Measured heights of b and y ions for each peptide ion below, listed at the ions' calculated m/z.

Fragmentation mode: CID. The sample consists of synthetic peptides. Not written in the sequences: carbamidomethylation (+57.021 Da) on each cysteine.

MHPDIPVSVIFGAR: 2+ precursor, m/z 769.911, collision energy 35
246.156:1 <y2>
269.107:26 <b2>
303.178:1 <y3>
366.159:1 <b3>
375.219:1 <y7++>
439.215:1 <b8++>
450.246:1 <y4>
473.279:1 <y9++>
481.186:3 <b4>
545.292:1 <b10++>
563.330:2 <y5>
587.335:1 <y11++>
594.270:14 <b5>
635.861:13 <y12++>
662.398:1 <y6>
691.323:1 <b6>
704.391:6 <y13++>
749.430:2 <y7>
790.392:1 <b7>
848.499:1 <y8>
877.424:1 <b8>
945.552:38 <y9>
976.492:1 <b9>
1058.636:6 <y10>
1089.576:1 <b10>
1173.663:2 <y11>
1236.645:1 <b11>
1270.715:100 <y12>
1293.666:1 <b12>
1364.703:1 <b13>
1407.774:1 <y13>

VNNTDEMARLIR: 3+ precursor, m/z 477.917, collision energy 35
175.119:1 <y1>
201.147:1 <y3++>
214.119:16 <b2>
279.198:1 <y4++>
288.203:1 <y2>
314.716:2 <y5++>
328.162:3 <b3>
380.237:5 <y6++>
401.287:4 <y3>
429.209:2 <b4>
444.758:17 <y7++>
502.271:26 <y8++>
516.232:1 <b9++>
544.236:3 <b5>
552.795:37 <y9++>
572.774:1 <b10++>
609.817:100 <y10++>
628.425:1 <y5>
629.316:1 <b11++>
666.838:73 <y11++>
673.279:5 <b6>
759.466:1 <y6>
804.319:1 <b7>
875.356:1 <b8>
888.508:1 <y7>
1031.458:1 <b9>

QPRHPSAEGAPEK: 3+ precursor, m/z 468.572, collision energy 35
147.113:3 <y1>
222.626:1 <y4++>
226.119:1 <b2>
251.137:2 <y5++>
260.143:1 <b4++>
276.155:1 <y2>
308.669:1 <b5++>
351.177:1 <y7++>
352.185:2 <b6++>
373.208:4 <y3>
382.220:1 <b3>
387.704:1 <b7++>
443.219:100 <y9++>
452.225:2 <b8++>
501.267:12 <y5>
511.749:1 <y10++>
516.255:3 <b10++>
519.279:23 <b4>
589.799:2 <y11++>
629.302:9 <b12++>
630.309:8 <y6>
638.326:2 <y12++>
701.346:15 <y7>
703.363:1 <b6>
774.401:1 <b7>
788.378:2 <y8>
885.431:2 <y9>
903.443:1 <b8>
1031.502:1 <b10>

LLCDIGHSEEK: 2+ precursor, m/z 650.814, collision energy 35
227.175:7 <b2>
276.155:20 <y2>
315.148:1 <y5++>
343.659:1 <y6++>
387.206:10 <b3>
400.201:2 <y7++>
405.198:3 <y3>
405.202:3 <b7++>
492.230:19 <y4>
502.233:21 <b4>
513.240:1 <b9++>
537.730:100 <y9++>
577.761:2 <b10++>
594.272:31 <y10++>
615.317:9 <b5>
629.289:15 <y5>
672.339:3 <b6>
686.310:52 <y6>
799.394:38 <y7>
809.397:13 <b7>
896.429:7 <b8>
914.421:30 <y8>
1025.472:26 <b9>
1074.452:46 <y9>
1154.515:12 <b10>
1187.536:1 <y10>

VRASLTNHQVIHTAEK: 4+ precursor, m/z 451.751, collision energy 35
138.581:1 <y2++>
147.113:10 <y1>
164.111:1 <b3++>
174.100:1 <y3++>
195.771:1 <y5+++>
224.624:1 <y4++>
233.466:2 <y6+++>
256.177:2 <b2>
264.169:2 <b5++>
276.155:7 <y2>
293.153:9 <y5++>
309.175:2 <y8+++>
314.692:6 <b6++>
327.214:2 <b3>
336.518:1 <b9+++>
347.193:9 <y3>
349.695:5 <y6++>
354.861:18 <y9+++>
369.540:4 <b10+++>
371.714:7 <b7++>
392.876:5 <y10+++>
399.229:5 <y7++>
407.235:5 <b11+++>
414.246:6 <b4>
426.558:16 <y11+++>
440.243:36 <b8++>
448.240:1 <y4>
463.259:5 <y8++>
464.253:1 <y12+++>
486.604:13 <b13+++>
493.263:4 <y13+++>
504.273:34 <b9++>
510.283:7 <b14+++>
516.943:7 <y14+++>
527.330:19 <b5>
531.788:22 <y9++>
553.297:42 <b15+++>
553.807:100 <b10++>
585.299:13 <y5>
588.810:9 <y10++>
610.349:36 <b11++>
628.378:10 <b6>
639.333:6 <y11++>
678.878:5 <b12++>
698.383:3 <y6>
729.402:2 <b13++>
739.392:1 <y13++>
742.421:13 <b7>
797.452:1 <y7>
829.442:1 <b15++>
852.961:1 <y15++>
879.480:1 <b8>
925.510:1 <y8>
1219.691:1 <b11>

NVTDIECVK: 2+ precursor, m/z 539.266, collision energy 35
214.119:19 <b2>
246.181:1 <y2>
268.131:1 <y4++>
315.166:3 <b3>
382.186:1 <y6++>
406.212:4 <y3>
430.193:3 <b4>
432.710:2 <y7++>
482.244:2 <y8++>
535.254:1 <y4>
543.277:1 <b5>
648.339:5 <y5>
672.320:3 <b6>
763.365:13 <y6>
832.351:1 <b7>
864.413:100 <y7>
931.419:3 <b8>
963.482:1 <y8>

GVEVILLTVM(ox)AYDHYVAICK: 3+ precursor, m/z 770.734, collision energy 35
246.136:2 <y4++>
286.140:8 <b3>
307.143:2 <y2>
377.202:2 <y6++>
385.208:12 <b4>
420.228:3 <y3>
445.731:5 <y7++>
491.265:11 <y4>
498.292:12 <b5>
503.245:5 <y8++>
584.776:11 <y9++>
590.333:6 <y5>
611.376:31 <b6>
620.295:11 <y10++>
693.813:17 <y11++>
724.460:28 <b7>
743.347:83 <y12++>
753.396:100 <y6>
779.403:4 <b14++>
793.871:72 <y13++>
825.508:19 <b8>
850.413:72 <y14++>
860.934:7 <b15++>
890.455:8 <y7>
906.955:45 <y15++>
910.469:3 <b16++>
924.576:8 <b9>
945.987:7 <b17++>
963.497:72 <y16++>
1002.529:6 <b18++>
1005.482:9 <y8>
1013.031:20 <y17++>
1071.612:3 <b10>
1082.544:11 <b19++>
1127.087:1 <y19++>
1142.649:3 <b11>
1168.546:4 <y9>
1239.583:1 <y10>
1305.712:1 <b12>
1386.618:1 <y11>
1420.739:1 <b13>
1485.687:1 <y12>
1720.861:1 <b15>

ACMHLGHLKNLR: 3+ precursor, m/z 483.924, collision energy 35
175.119:3 <y1>
232.075:11 <b2>
250.591:1 <b4++>
265.674:1 <y4++>
288.203:1 <y2>
307.133:1 <b5++>
322.216:4 <y5++>
335.644:1 <b6++>
363.116:4 <b3>
390.746:7 <y6++>
402.246:7 <y3>
404.173:7 <b7++>
419.256:11 <y7++>
460.715:31 <b8++>
475.798:18 <y8++>
500.174:2 <b4>
524.763:3 <b9++>
530.341:9 <y4>
544.328:33 <y9++>
609.848:100 <y10++>
613.258:3 <b5>
638.326:2 <b11++>
643.425:5 <y5>
670.280:1 <b6>
689.863:10 <y11++>
780.484:1 <y6>
807.339:4 <b7>
837.505:3 <y7>
920.423:1 <b8>
950.589:2 <y8>
1048.518:1 <b9>

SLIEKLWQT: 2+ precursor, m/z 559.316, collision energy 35
201.123:22 <b2>
248.124:15 <y2>
286.176:1 <b5++>
314.207:17 <b3>
342.718:1 <b6++>
402.716:1 <y6++>
434.203:27 <y3>
435.758:2 <b7++>
443.250:17 <b4>
459.258:61 <y7++>
499.787:100 <b8++>
515.800:5 <y8++>
547.287:9 <y4>
571.345:9 <b5>
675.382:17 <y5>
684.429:32 <b6>
804.425:47 <y6>
870.508:57 <b7>
917.509:56 <y7>
998.567:23 <b8>